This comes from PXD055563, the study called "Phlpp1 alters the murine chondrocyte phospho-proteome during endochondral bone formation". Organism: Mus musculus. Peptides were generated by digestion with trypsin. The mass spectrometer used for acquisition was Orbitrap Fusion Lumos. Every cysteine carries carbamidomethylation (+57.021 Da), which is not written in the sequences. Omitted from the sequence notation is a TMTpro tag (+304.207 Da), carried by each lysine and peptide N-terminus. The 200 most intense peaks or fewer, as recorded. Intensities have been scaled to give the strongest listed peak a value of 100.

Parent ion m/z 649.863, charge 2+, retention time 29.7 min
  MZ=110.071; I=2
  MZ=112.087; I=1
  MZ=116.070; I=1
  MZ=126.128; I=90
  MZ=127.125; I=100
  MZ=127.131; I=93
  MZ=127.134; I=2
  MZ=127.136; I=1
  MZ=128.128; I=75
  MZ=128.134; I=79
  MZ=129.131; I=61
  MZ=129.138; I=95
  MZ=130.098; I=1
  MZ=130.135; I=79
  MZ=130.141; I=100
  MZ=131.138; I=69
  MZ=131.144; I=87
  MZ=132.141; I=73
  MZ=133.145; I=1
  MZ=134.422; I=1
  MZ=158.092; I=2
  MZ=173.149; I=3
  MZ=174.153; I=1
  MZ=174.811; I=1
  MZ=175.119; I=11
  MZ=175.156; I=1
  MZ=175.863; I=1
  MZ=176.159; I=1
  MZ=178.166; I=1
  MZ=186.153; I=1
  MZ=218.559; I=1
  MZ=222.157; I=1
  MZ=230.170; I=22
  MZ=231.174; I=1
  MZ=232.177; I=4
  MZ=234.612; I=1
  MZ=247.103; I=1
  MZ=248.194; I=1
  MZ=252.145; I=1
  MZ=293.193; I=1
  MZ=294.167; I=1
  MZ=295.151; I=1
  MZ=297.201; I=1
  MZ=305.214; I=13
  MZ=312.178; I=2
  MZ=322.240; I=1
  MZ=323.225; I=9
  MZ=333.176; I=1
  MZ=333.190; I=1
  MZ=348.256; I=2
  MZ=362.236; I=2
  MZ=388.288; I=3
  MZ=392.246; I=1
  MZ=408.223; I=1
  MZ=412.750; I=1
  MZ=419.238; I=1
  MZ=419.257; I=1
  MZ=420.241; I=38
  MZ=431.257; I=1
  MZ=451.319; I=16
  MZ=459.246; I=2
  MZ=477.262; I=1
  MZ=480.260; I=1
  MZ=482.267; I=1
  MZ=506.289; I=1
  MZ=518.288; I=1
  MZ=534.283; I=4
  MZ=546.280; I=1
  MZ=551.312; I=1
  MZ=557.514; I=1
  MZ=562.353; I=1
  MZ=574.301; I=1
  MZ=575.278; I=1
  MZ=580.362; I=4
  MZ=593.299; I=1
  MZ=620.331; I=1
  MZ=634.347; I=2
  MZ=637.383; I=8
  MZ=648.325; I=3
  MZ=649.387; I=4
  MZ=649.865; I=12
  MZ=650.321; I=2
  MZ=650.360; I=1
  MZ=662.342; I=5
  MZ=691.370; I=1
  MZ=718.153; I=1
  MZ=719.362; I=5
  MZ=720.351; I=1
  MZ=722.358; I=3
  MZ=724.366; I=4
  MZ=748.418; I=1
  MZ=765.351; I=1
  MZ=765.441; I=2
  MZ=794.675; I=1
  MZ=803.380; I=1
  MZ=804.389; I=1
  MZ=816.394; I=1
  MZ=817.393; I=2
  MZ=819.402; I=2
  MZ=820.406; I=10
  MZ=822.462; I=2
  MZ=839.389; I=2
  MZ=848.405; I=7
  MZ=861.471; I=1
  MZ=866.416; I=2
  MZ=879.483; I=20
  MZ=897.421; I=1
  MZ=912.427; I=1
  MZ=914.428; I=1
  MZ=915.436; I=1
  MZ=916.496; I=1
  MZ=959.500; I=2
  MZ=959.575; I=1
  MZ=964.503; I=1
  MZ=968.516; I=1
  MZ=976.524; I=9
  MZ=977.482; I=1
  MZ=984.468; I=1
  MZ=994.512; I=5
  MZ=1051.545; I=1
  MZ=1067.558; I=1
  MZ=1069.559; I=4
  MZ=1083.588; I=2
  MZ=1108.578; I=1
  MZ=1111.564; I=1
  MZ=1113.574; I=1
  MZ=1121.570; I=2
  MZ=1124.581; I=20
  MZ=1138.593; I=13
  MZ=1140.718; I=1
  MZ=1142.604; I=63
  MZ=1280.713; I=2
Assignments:
reporter ion 126.128
reporter ion 127.125
reporter ion 127.131
reporter ion 127.134
reporter ion 127.136
reporter ion 128.128
reporter ion 128.134
reporter ion 129.131
reporter ion 129.138
reporter ion 130.135
reporter ion 130.141
reporter ion 131.138
reporter ion 131.144
reporter ion 132.141
reporter ion 133.145
cleaved tag 305.214
a1 392.246
b1 420.241
y1 451.319
b2 477.262
a3 506.289
b3 534.283
y2-H2O 562.353
y2 580.362
a4 634.347
y3 637.383
parent(2+) 649.865
b4 662.342
a5 691.370
b5 719.362
y4-NH3 748.418
y4 765.441
a6 820.406
y5 822.462
b6 848.405
y6-H2O 861.471
y6 879.483
Sequence: N(deam)GGQGEK
Probability: 99%
Calculated mass: 1297.7123 Da
Bonds covered: 6 of 6
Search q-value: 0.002
Neutral mass: 1297.711 Da
Order not shown by the fragments: none